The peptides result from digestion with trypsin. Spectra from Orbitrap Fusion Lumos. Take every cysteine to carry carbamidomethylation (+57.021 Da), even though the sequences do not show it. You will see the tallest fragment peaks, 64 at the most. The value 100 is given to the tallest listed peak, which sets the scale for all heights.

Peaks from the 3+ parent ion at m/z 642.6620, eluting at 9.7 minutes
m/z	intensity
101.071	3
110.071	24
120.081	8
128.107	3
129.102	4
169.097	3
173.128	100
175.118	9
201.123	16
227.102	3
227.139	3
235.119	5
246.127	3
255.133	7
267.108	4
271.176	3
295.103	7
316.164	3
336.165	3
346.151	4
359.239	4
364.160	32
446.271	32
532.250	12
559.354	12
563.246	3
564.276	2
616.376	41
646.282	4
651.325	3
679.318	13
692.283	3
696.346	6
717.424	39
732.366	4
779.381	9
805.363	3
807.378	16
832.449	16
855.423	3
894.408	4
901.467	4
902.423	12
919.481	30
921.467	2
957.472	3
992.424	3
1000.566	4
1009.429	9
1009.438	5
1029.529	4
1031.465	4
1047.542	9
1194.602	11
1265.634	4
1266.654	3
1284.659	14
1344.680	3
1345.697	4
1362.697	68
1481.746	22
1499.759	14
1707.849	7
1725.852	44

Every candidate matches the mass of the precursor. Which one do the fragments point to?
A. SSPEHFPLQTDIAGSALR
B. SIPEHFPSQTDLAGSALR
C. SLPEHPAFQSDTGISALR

The answer is SLPEHPAFQSDTGISALR, option C.

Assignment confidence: 99%
Peak assignments: 101.07 (imm(Q)), 110.07 (imm(H)), 120.08 (imm(F)), 169.10 (int(PA)), 173.13 (a2), 175.12 (y1), 201.12 (b2), 227.10 (int(PE)), 235.12 (int(HP)), 267.11 (int(EH)), 271.18 (y2-NH3), 316.16 (int(PAF)), 346.15 (int(PEH-H2O)), 359.24 (y3), 364.16 (int(PEH)), 446.27 (y4), 532.25 (int(PEHPA)), 559.35 (y5), 564.28 (b5), 616.38 (y6), 646.28 (int(PAFQSD)), 679.32 (int(PEHPAF)), 717.42 (y7), 732.37 (b7), 832.45 (y8), 901.47 (y9-H2O), 919.48 (y9), 1029.53 (y10-H2O), 1047.54 (y10), 1194.60 (y11), 1265.63 (y12), 1344.68 (y13-H2O), 1362.70 (y13), 1481.75 (y14-H2O), 1499.76 (y14), 1707.85 (y16-H2O), 1725.85 (y16)